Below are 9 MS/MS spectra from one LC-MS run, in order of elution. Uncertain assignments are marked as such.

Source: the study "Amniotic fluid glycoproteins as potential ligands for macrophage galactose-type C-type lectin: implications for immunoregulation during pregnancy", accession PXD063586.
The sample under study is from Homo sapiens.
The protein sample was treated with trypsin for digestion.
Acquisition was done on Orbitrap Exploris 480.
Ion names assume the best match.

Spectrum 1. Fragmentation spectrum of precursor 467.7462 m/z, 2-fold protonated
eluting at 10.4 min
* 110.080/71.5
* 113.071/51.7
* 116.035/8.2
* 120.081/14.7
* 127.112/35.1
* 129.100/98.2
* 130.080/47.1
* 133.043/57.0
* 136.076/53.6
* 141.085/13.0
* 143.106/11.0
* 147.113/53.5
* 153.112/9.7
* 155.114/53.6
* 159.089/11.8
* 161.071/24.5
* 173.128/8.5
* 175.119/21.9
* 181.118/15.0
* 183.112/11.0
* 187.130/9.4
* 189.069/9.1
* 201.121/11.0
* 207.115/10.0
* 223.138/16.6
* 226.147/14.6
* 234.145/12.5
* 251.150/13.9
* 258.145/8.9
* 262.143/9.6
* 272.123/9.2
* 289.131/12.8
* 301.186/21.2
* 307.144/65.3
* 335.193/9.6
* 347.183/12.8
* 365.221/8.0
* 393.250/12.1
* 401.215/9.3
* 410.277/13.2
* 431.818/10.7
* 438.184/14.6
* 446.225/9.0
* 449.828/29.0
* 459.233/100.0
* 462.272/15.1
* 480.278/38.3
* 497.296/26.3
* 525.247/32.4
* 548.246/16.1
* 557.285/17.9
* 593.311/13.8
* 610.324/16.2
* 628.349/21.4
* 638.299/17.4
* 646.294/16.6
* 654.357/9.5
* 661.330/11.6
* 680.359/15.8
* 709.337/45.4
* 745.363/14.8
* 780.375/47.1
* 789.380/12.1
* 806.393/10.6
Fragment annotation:
m/z 147.113: y1
m/z 307.144: y2
m/z 438.184: y3
m/z 638.299: y5
m/z 709.337: y6
m/z 780.375: y7
m/z 410.277: b4
m/z 628.349: b6
m/z 289.131: y2-H2O
m/z 393.250: b4-NH3
m/z 480.278: b5-NH3
m/z 459.233: p-NH3++
m/z 133.043: immonium C(cam)
Matches: {"[Delta:H(2)C(2)]-KAALSMC[Carbamidomethyl]K": "90%"}
Calculated mass: 933.4776 Da
Precursor mass error: +0.3 ppm
Share of listed intensity explained: 33%
Backbone bonds with an ion: 7 of 7
Residues whose order the peaks leave open: none

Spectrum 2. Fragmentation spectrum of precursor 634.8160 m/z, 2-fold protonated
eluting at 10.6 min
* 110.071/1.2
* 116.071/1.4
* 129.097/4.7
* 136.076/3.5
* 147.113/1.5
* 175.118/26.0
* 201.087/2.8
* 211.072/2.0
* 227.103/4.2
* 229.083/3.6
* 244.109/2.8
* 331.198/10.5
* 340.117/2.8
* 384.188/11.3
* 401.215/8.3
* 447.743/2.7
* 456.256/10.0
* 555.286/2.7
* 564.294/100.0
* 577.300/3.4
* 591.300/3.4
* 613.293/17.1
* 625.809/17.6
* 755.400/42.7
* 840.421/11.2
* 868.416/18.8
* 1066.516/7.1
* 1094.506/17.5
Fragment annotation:
m/z 175.118: y1
m/z 401.215: y3
m/z 755.400: y7
m/z 456.256: y8++
m/z 564.294: y10++
m/z 229.083: b2
m/z 868.416: b8
m/z 1094.506: b10
m/z 384.188: y3-NH3
m/z 447.743: y8-NH3++
m/z 555.286: y10-H2O++
m/z 211.072: b2-H2O
m/z 340.117: b3-H2O
m/z 201.087: a2
m/z 840.421: a8
m/z 1066.516: a10
m/z 625.809: p-H2O++
m/z 227.103: internal-PE
Matches: {"[Delta:H(2)C(2)]-DSERPSGIPER": "85%", "another sequence or form": "15%"}
Calculated mass: 1267.6157 Da
Precursor mass error: +1.4 ppm
Share of listed intensity explained: 85%
Backbone bonds with an ion: 6 of 10
Residues whose order the peaks leave open: P5-I8, P9-E10

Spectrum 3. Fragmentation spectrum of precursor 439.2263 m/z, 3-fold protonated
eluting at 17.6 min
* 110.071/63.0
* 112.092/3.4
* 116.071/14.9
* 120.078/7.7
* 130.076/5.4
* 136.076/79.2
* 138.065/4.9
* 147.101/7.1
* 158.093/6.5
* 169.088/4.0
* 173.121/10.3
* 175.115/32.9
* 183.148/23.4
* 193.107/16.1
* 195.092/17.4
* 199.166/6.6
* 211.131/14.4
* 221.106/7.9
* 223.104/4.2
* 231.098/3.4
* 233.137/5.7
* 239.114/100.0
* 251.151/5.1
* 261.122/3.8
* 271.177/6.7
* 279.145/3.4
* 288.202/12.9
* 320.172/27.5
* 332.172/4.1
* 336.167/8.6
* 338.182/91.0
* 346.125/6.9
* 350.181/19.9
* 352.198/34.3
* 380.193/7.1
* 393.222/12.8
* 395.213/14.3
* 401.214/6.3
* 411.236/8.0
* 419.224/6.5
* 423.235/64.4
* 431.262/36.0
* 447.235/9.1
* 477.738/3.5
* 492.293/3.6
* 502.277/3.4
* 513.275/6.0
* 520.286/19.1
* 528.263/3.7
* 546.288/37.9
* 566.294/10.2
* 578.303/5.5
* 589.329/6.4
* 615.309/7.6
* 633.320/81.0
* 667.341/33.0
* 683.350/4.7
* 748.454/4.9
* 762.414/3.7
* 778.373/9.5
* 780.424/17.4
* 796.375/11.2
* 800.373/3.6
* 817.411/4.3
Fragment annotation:
m/z 288.202: y2
m/z 431.262: y3
m/z 546.288: y4
m/z 633.320: y5
m/z 239.114: b2
m/z 352.198: b3
m/z 423.235: b4
m/z 520.286: b5
m/z 683.350: b6
m/z 158.093: y1-NH3
m/z 271.177: y2-NH3
m/z 615.309: y5-H2O
m/z 778.373: y6-H2O
m/z 221.106: b2-H2O
m/z 502.277: b5-H2O
m/z 492.293: a5
m/z 251.151: internal-HL
m/z 261.122: internal-PY
m/z 346.125: internal-SDE[Methyl]
m/z 110.071: immonium H
m/z 136.076: immonium Y
Matches: {"THLAPYSDE[Methyl]LR": "90%"}
Calculated mass: 1314.6568 Da
Precursor mass error: +0.2 ppm
Share of listed intensity explained: 54%
Backbone bonds with an ion: 8 of 10
Residues whose order the peaks leave open: T1-H2, L10-R11

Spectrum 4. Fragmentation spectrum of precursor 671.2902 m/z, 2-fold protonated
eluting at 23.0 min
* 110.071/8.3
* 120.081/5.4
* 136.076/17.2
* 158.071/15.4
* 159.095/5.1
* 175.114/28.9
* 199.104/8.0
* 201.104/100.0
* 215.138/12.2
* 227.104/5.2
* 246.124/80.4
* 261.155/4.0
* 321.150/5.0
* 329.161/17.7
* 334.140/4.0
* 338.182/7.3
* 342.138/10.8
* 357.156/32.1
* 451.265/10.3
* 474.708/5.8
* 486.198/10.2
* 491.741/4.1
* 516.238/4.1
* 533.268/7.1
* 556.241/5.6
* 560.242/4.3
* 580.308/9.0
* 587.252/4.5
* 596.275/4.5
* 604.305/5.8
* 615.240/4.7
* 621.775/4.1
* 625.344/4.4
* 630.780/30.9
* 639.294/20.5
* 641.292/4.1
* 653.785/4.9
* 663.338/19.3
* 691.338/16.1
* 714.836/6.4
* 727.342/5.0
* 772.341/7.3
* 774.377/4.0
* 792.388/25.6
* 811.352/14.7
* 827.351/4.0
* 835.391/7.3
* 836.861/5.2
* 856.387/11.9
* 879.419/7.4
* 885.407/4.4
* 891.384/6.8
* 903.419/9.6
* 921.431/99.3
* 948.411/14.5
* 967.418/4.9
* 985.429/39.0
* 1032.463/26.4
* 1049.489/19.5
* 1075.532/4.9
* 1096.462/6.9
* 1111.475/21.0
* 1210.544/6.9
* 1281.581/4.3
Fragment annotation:
m/z 338.182: y2
m/z 451.265: y3
m/z 580.308: y4
m/z 727.342: y5
m/z 856.387: y6
m/z 985.429: y7
m/z 357.156: b2
m/z 486.198: b3
m/z 615.240: b4
m/z 792.388: y6-CH4SO
m/z 921.431: y7-CH4SO
m/z 967.418: y7-H2O
m/z 1049.489: y8-CH4SO
m/z 1096.462: y8-NH3
m/z 201.104: a1
m/z 329.161: a2
m/z 639.294: p-CH4SO++
m/z 136.076: immonium Y
Matches: {"[Acetyl]-WQEEM[Oxidation]ELYR": "90%"}
Calculated mass: 1340.5707 Da
Precursor mass error: -3.6 ppm
Share of listed intensity explained: 48%
Backbone bonds with an ion: 6 of 8
Residues whose order the peaks leave open: W1-Q2, Y8-R9

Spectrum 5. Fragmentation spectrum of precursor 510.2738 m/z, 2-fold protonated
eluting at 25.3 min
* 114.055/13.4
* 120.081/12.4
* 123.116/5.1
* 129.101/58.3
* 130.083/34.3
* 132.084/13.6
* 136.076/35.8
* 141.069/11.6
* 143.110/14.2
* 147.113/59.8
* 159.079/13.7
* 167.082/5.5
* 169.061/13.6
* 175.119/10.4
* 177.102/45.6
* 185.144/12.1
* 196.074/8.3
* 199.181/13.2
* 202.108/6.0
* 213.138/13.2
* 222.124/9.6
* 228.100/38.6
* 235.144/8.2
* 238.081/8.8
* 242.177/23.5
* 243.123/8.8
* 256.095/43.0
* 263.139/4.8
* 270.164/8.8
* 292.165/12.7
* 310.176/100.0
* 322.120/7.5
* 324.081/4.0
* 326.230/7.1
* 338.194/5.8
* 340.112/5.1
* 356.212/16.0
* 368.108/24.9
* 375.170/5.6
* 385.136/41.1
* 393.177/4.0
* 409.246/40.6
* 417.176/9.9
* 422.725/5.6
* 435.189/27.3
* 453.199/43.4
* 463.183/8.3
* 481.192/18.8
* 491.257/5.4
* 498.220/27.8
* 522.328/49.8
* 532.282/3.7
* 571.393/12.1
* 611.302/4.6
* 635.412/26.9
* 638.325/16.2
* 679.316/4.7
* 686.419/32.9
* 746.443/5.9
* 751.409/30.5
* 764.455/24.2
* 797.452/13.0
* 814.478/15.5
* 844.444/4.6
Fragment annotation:
m/z 147.113: y1
m/z 310.176: y2
m/z 409.246: y3
m/z 522.328: y4
m/z 635.412: y5
m/z 764.455: y6
m/z 256.095: b2
m/z 385.136: b3
m/z 498.220: b4
m/z 611.302: b5
m/z 129.101: y1-H2O
m/z 292.165: y2-H2O
m/z 746.443: y6-H2O
m/z 238.081: b2-H2O
m/z 368.108: b3-NH3
m/z 481.192: b4-NH3
m/z 114.055: a1
m/z 228.100: a2
m/z 235.144: internal-VY-CO
m/z 263.139: internal-VY
m/z 136.076: immonium Y
Matches: {"[Delta:H(2)C(2)]-DNELLVYK": "85%", "another sequence or form": "15%"}
Calculated mass: 1018.5335 Da
Precursor mass error: -0.5 ppm
Share of listed intensity explained: 53%
Backbone bonds with an ion: 6 of 7
Residues whose order the peaks leave open: D1-N2

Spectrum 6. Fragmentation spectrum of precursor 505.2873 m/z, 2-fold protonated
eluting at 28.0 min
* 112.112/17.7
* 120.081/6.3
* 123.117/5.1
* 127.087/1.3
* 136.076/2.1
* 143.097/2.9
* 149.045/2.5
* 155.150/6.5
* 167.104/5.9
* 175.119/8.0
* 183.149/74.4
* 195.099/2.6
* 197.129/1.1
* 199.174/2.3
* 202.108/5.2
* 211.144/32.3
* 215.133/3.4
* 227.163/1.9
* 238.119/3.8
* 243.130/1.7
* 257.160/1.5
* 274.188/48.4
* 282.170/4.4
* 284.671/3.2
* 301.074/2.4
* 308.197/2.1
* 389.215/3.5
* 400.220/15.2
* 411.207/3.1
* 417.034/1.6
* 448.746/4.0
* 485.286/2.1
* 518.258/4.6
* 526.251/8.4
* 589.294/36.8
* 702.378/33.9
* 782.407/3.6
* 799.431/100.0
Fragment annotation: no ion series assigned
Matches: none found

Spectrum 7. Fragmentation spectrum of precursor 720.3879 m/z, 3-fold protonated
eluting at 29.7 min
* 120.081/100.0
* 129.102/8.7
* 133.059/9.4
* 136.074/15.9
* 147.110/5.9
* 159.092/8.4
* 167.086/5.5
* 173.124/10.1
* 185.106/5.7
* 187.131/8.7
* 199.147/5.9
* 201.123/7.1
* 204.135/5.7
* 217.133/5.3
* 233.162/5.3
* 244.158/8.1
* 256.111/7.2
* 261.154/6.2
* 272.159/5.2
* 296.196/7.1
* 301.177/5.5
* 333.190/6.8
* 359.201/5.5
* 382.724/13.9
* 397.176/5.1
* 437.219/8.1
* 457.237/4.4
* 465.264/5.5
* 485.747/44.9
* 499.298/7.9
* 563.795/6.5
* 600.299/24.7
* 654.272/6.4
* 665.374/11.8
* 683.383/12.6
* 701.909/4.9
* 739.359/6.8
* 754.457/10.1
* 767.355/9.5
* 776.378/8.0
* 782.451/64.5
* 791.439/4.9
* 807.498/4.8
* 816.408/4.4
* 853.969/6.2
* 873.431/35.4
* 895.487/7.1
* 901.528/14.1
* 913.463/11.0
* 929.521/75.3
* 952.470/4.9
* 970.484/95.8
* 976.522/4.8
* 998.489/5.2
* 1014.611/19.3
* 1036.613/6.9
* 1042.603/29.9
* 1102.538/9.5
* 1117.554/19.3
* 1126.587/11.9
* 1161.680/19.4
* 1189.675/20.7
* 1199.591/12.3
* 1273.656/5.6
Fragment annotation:
m/z 776.378: y6
m/z 873.431: y7
m/z 437.219: y7++
m/z 970.484: y8
m/z 485.747: y8++
m/z 1117.554: y9
m/z 499.298: b5
m/z 683.383: b7
m/z 782.451: b8
m/z 929.521: b9
m/z 465.264: b9++
m/z 1042.603: b10
m/z 1189.675: b11
m/z 129.102: y1-H2O
m/z 952.470: y8-H2O
m/z 665.374: b7-H2O
m/z 333.190: b7-H2O++
m/z 382.724: b8-H2O++
m/z 754.457: a8
m/z 901.528: a9
m/z 1014.611: a10
m/z 1161.680: a11
m/z 201.123: internal-TV
m/z 272.159: internal-TVA
m/z 120.081: immonium F
Matches: {"RTVAAPSVFIFPPSDE[Carbamidomethyl]QLK": "35%", "RTVAAPSVFIFPPSD[Carbamidomethyl]EQLK": "25%", "RTVAAPSVFIFPPSDEQLK[Carbamidomethyl]": "10%", "another sequence or form": "30%"}
The doubt is over which residue is modified.

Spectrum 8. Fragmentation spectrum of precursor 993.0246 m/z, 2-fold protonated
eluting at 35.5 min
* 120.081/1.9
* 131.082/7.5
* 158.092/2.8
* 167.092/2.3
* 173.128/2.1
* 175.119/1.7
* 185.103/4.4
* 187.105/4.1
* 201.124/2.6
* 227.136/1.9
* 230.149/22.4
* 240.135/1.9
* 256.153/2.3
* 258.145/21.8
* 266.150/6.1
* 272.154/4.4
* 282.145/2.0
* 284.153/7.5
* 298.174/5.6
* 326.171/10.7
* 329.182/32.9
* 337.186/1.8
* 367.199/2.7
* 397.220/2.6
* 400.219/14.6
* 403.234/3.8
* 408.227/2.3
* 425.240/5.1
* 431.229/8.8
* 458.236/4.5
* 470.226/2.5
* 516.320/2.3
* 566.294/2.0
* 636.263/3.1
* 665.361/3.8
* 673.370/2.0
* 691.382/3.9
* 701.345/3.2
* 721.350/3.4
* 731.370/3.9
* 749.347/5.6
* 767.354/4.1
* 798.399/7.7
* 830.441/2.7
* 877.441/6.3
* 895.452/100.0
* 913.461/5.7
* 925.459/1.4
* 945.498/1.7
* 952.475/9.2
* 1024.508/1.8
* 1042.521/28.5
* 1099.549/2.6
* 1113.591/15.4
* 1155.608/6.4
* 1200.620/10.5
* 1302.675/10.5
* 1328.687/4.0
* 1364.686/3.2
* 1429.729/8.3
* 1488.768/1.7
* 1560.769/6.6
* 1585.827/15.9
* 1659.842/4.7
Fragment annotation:
m/z 701.345: y6
m/z 798.399: y7
m/z 895.452: y8
m/z 1042.521: y9
m/z 1155.608: y10
m/z 1302.675: y11
m/z 1488.768: y13
m/z 1585.827: y14
m/z 258.145: b3
m/z 329.182: b4
m/z 400.219: b5
m/z 830.441: b9
m/z 877.441: y8-H2O
m/z 1024.508: y9-H2O
m/z 240.135: b3-H2O
m/z 566.294: b7-H2O
m/z 665.361: b8-H2O
m/z 131.082: a2
m/z 230.149: a3
m/z 173.128: internal-TV-CO
m/z 201.124: internal-TV
m/z 282.145: internal-PPS
m/z 408.227: internal-FIF
m/z 431.229: internal-PSVF
m/z 636.263: internal-PPSD[Dehydrated]EQ
m/z 691.382: internal-PSVFIF
m/z 120.081: immonium F
Matches: {"GTVAAPSVFIFPPSD[Dehydrated]EQLK": "35%", "GTVAAPSVFIFPPS[Dehydrated]DEQLK": "30%", "GTVAAPSVFIFPPSDE[Dehydrated]QLK": "25%"}
The doubt is over which residue is modified.

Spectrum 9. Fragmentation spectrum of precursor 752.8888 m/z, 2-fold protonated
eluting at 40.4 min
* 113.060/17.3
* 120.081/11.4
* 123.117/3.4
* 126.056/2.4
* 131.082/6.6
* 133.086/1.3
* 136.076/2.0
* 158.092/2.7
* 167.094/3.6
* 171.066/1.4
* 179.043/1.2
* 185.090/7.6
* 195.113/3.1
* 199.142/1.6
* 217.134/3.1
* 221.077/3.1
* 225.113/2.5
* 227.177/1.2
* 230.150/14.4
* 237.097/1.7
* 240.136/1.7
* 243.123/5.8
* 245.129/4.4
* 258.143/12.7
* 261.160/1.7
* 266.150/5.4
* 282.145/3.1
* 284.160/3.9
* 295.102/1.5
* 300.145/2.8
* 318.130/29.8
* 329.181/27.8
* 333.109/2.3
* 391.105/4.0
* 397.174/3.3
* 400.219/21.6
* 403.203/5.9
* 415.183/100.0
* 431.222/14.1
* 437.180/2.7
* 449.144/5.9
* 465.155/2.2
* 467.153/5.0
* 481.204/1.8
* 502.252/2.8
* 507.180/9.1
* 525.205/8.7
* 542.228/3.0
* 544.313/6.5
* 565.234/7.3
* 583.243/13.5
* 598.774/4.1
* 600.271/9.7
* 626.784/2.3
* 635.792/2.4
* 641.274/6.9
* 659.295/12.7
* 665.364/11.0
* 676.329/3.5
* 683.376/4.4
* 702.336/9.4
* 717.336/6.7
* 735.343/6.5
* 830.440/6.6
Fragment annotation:
m/z 221.077: y2
m/z 318.130: y3
m/z 415.183: y4
m/z 258.143: b3
m/z 329.181: b4
m/z 400.219: b5
m/z 683.376: b8
m/z 830.440: b9
m/z 397.174: y4-H2O
m/z 240.136: b3-H2O
m/z 665.364: b8-H2O
m/z 131.082: a2
m/z 230.150: a3
m/z 195.113: internal-PP
m/z 217.134: internal-FP-CO
m/z 245.129: internal-FP
m/z 261.160: internal-FI
m/z 266.150: internal-PSV-H2O
m/z 282.145: internal-PPS
m/z 284.160: internal-PSV
m/z 544.313: internal-PSVFI
m/z 120.081: immonium F
Matches: {"GTVAAPSVFIFPPSD": "99%"}
Calculated mass: 1503.7609 Da
Precursor mass error: +1.4 ppm
Share of listed intensity explained: 57%
Backbone bonds with an ion: 8 of 14
Residues whose order the peaks leave open: G1-V3, P6-V8, I10-F11, S14-D15